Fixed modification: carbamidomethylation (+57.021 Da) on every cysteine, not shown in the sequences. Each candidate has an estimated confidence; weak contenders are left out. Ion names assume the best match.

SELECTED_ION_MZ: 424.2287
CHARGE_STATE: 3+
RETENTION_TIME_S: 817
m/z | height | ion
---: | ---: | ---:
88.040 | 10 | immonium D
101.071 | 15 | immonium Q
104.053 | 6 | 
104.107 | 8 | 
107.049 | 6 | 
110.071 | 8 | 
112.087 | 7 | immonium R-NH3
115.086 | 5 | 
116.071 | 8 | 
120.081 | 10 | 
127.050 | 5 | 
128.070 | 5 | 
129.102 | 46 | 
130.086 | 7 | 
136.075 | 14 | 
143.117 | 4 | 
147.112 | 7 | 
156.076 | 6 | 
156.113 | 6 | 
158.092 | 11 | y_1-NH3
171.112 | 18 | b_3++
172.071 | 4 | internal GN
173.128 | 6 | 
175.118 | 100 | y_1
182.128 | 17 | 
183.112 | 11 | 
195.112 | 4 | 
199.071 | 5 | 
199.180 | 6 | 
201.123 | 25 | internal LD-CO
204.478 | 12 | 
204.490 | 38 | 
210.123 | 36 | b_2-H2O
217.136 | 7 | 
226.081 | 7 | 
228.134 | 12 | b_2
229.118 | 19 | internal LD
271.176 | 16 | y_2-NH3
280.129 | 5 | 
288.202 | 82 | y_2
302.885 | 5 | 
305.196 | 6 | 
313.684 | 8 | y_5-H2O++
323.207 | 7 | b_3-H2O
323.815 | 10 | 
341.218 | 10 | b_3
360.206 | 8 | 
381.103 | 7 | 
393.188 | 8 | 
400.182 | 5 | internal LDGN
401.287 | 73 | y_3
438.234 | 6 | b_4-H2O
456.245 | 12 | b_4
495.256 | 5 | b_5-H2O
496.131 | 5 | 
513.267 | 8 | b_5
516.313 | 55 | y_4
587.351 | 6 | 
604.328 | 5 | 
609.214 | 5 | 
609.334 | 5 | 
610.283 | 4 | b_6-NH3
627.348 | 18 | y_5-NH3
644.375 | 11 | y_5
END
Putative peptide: (ac)-GKLDGNQDLIR 90%
Modifications: acetylation on the N-terminus
Elemental formula: C53H91N17O19
Error: -2.7 ppm
Cleavages seen: 9 of 10
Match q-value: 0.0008
Taxon: Mus musculus
Order taken from the database: G1-K2

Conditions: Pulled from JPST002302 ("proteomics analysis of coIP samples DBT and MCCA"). The origin of the sample is Mus musculus. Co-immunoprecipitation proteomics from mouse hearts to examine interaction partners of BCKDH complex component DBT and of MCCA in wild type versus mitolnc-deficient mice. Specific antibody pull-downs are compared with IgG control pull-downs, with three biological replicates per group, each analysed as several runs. Conditions of this sample: genotype: wild type; treatment: IgG control pull-down. Cleaved with trypsin. Instrument = Q Exactive; fragmentation = HCD.